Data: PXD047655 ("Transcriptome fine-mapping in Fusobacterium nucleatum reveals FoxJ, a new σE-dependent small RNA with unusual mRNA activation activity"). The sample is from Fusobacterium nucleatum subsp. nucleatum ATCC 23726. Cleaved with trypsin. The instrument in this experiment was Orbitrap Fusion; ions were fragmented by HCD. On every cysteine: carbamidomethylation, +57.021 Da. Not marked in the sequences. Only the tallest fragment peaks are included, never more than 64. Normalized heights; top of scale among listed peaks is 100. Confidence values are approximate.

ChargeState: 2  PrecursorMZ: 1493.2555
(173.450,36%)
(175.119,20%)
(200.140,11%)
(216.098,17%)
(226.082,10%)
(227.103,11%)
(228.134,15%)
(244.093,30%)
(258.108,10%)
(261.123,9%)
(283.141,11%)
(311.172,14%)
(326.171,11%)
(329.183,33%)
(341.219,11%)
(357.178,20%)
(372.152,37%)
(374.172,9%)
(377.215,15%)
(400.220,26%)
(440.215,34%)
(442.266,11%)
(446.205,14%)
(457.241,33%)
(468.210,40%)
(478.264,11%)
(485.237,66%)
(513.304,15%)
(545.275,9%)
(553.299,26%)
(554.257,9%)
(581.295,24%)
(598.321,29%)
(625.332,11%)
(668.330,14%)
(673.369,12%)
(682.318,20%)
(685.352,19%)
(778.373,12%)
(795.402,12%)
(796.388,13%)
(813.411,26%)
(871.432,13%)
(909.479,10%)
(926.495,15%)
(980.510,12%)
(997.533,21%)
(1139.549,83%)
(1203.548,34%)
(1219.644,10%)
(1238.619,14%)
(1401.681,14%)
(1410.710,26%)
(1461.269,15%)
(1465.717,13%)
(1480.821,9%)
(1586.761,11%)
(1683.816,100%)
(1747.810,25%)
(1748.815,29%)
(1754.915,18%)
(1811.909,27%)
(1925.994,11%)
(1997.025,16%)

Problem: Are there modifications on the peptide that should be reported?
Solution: Yes, record oxidation on M21.

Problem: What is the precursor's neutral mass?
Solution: It is 2984.496 Da, since (m/z − 1.00728) × 2 gives that value.

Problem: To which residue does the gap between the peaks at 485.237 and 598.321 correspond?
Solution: The gap amounts to 113.084; the matching residue is leucine or isoleucine (L/I) at residue mass 113.084.

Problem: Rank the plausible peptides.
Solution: GAENILSQIAIKPGQYVPGNM[Oxidation]YFTTTR (confidence 98%)

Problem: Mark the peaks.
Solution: 175.119 [y1]; 377.215 [y3]; 478.264 [y4]; 625.332 [y5]; 1203.548 [y10]; 1747.810 [y15]; 258.108 [b3]; 372.152 [b4]; 485.237 [b5]; 598.321 [b6]; 685.352 [b7]; 813.411 [b8]; 926.495 [b9]; 997.533 [b10]; 871.432 [y7-64]; 1139.549 [y10-64]; 1238.619 [y11-64]; 1401.681 [y12-64]; 1586.761 [y14-64]; 1683.816 [y15-64]; 1811.909 [y16-64]; 468.210 [b5-17]; 581.295 [b6-17]; 668.330 [b7-17]; 795.402 [b8-18]; 796.388 [b8-17]; 980.510 [b10-17]; 457.241 [a5]; 1461.269 [p-64^2]; 283.141 [int. PGQ]; 311.172 [int. LSQ-18]; 329.183 [int. LSQ]; 341.219 [int. NIL]; 357.178 [int. ENI]; 400.220 [int. SQIA]; 442.266 [int. ILSQ]; 446.205 [int. PGQY]; 545.275 [int. PGQYV]; 1748.815 [y15 iso1]

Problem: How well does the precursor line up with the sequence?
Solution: The calculated m/z comes out at 1493.2606, for an error of -3.4 ppm.

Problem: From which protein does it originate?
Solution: Tyrosine phenol-lyase (tpl, Q8RHM6), residues 104 to 130.